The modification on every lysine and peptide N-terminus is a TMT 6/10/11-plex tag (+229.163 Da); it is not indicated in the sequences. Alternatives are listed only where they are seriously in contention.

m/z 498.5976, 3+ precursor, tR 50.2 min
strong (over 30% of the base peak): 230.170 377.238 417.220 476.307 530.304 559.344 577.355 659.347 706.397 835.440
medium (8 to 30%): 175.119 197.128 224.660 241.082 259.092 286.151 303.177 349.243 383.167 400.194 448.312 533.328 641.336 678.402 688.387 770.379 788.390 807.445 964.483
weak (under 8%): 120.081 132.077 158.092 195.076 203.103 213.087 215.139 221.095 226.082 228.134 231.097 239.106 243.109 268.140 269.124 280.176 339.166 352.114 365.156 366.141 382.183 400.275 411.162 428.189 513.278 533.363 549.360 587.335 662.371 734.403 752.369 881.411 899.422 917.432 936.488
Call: FVTEEELNQR - 0.99
Mods: only the fixed ones
Theoretical neutral mass: 1492.7725 Da
Error: -1.0 ppm
Explained intensity: 87%
Source protein: Tyrosine--tRNA ligase (TyrRS, Q9VV60)
Residues: 408-417
Species: Drosophila melanogaster
Residues the ladder does not order: none
Peak identities: y(1)+ = 175.119 | y(2)+ = 303.177 | y(3)+ = 417.220 | y(4)+ = 530.304 | y(5)+ = 659.347 | y(6)+ = 788.390 | y(7)+ = 917.432 | b(1)+ = 377.238 | b(2)+ = 476.307 | b(3)+ = 577.355 | b(4)+ = 706.397 | b(5)+ = 835.440 | b(6)+ = 964.483 | y(1)-NH3+ = 158.092 | y(2)-NH3+ = 286.151 | y(3)-NH3+ = 400.194 | y(4)-NH3+ = 513.278 | y(5)-H2O+ = 641.336 | y(6)-H2O+ = 770.379 | y(7)-H2O+ = 899.422 | b(3)-H2O+ = 559.344 | b(4)-H2O+ = 688.387 | a(1)+ = 349.243 | a(2)+ = 448.312 | a(3)+ = 549.360 | a(4)+ = 678.402 | a(5)+ = 807.445 | a(6)+ = 936.488 | TE-CO internal = 203.103 | TE-H2O internal = 213.087 | LN internal = 228.134 | TE internal = 231.097 | EE-H2O internal = 241.082 | NQ internal = 243.109 | EE internal = 259.092 | immonium F = 120.081 | tag ion = 230.170

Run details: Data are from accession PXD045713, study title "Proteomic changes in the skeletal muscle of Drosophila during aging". The sample was prepared from Drosophila melanogaster. Sample details: run type: fraction series; strain: w1118; material: thorax (skeletal muscle), male; mixed conditions: age 1 week and 8 weeks; fraction: 10. The peptides result from digestion with trypsin. Fragmentation by HCD; spectra measured on Orbitrap Fusion.